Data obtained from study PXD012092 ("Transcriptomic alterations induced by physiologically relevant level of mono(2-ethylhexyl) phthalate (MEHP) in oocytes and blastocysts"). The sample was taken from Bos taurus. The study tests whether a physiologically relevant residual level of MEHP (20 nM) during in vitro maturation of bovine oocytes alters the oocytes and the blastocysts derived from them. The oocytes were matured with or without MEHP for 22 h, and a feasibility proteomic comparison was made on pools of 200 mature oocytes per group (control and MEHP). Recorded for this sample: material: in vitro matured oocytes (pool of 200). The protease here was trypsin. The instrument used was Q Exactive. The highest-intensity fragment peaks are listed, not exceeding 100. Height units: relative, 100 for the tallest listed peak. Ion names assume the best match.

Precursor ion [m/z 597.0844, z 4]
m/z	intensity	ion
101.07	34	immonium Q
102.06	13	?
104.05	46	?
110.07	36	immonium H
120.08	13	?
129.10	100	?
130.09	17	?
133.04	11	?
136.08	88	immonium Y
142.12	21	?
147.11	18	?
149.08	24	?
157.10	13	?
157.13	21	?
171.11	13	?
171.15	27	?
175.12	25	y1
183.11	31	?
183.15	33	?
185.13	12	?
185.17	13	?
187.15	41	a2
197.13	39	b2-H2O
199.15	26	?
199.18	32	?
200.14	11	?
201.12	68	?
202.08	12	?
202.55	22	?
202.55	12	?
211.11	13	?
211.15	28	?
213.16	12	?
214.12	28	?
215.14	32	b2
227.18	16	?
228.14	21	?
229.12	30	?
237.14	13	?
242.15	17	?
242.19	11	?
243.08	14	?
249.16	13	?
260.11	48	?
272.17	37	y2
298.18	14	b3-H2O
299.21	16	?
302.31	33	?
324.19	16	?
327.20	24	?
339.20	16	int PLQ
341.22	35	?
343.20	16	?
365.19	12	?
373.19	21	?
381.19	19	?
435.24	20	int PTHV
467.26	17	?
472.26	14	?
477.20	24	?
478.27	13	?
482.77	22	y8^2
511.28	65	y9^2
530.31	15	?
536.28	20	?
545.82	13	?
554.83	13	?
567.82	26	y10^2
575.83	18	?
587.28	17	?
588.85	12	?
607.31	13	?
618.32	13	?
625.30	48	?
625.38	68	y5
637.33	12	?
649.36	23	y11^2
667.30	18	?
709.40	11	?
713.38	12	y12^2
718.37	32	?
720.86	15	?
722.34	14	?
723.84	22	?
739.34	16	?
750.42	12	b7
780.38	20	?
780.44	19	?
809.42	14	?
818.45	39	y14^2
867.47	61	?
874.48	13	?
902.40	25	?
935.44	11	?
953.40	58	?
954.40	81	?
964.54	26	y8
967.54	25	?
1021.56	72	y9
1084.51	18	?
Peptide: ITTPTHVPLQYIGPNQPQKPR
Estimated confidence: almost certain
Could also be: none
Molecular formula: C108H173N31O30 | Calculated monoisotopic mass: 2384.2965 Da | Precursor error: +5.0 ppm | Share of listed intensity explained: 29% | Backbone bonds with an ion: 10 of 20 | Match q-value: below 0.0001 | Organism: Bos taurus | Order not fixed by the main ion series: I1-T2, T3-V7, P8-L9, P14-Q16, P17-K19